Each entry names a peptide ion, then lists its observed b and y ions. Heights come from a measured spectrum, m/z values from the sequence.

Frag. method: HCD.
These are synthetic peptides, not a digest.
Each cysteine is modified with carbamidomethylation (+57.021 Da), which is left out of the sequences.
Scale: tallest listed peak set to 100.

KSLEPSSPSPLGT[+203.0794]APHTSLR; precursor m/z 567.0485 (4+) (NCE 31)
175.119 | 4 [y1] / 355.701 | 6 [y6(2+)] / 375.235 | 4 [y3] / 451.577 | 19 [y11(3+)] / 457.235 | 6 [b9(2+)] / 458.261 | 18 [b4] / 476.283 | 4 [y4] / 505.761 | 4 [b10(2+)]
571.794 | 12 [y9(2+)] / 628.336 | 5 [y10(2+)] / 642.346 | 12 [b6] / 676.862 | 33 [y11(2+)] / 710.394 | 31 [y6] / 720.378 | 6 [y12(2+)] / 729.378 | 100 [b7] / 781.432 | 5 [y7]
895.452 | 19 [b16(2+)] / 913.463 | 55 [b9] / 1142.580 | 5 [y9]

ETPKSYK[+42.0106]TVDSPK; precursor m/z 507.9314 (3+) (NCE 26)
147.113 | 2 [y1] / 231.098 | 5 [b2] / 244.166 | 5 [y2] / 273.150 | 2 [y5(2+)] / 323.674 | 5 [y6(2+)] / 331.198 | 6 [y3] / 408.727 | 5 [y7(2+)] / 446.225 | 14 [y4]
490.258 | 5 [y8(2+)] / 545.293 | 14 [y5] / 597.822 | 3 [y10(2+)] / 646.341 | 100 [y6] / 688.341 | 4 [b12(2+)] / 696.872 | 2 [y12(2+)] / 816.446 | 3 [y7] / 1066.542 | 4 [y9]

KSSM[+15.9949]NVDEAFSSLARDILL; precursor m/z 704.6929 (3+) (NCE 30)
132.102 | 35 [y1] / 245.186 | 33 [y2] / 332.160 | 1 [b6(2+)] / 389.674 | 3 [b7(2+)] / 454.195 | 9 [b8(2+)] / 489.713 | 15 [b9(2+)] / 563.248 | 6 [b10(2+)] / 564.245 | 3 [b5]
606.764 | 7 [b11(2+)] / 629.398 | 8 [y5] / 663.313 | 6 [b6] / 700.435 | 31 [y6] / 778.340 | 8 [b7] / 813.519 | 11 [y7] / 820.391 | 5 [b15(2+)] / 877.904 | 83 [b16(2+)]
900.551 | 18 [y8] / 907.383 | 16 [b8] / 934.446 | 100 [b17(2+)] / 978.420 | 37 [b9] / 987.583 | 25 [y9] / 990.988 | 45 [b18(2+)] / 1125.488 | 5 [b10] / 1134.652 | 5 [y10]

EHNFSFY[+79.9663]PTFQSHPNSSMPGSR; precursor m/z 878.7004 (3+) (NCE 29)
175.119 | 6 [y1] / 262.151 | 1 [y2] / 267.109 | 57 [b2] / 381.152 | 33 [b3] / 416.225 | 24 [y4] / 466.716 | 10 [y9(2+)] / 528.220 | 15 [b4] / 535.246 | 6 [y10(2+)]
547.266 | 5 [y5] / 578.762 | 5 [y11(2+)] / 615.252 | 7 [b5] / 634.298 | 9 [y6] / 642.791 | 5 [y12(2+)] / 716.325 | 7 [y13(2+)] / 721.330 | 6 [y7] / 762.321 | 4 [b6]
815.376 | 74 [y15(2+)] / 835.373 | 7 [y8] / 932.425 | 100 [y9] / 936.890 | 28 [y16(2+)] / 1005.350 | 5 [b7] / 1010.425 | 24 [y17(2+)] / 1053.941 | 54 [y18(2+)] / 1069.484 | 11 [y10]
1127.475 | 20 [y19(2+)] / 1156.516 | 12 [y11] / 1184.496 | 24 [y20(2+)] / 1284.575 | 5 [y12] / 1431.643 | 5 [y13] / 1478.578 | 3 [b11] / 1629.744 | 6 [y15]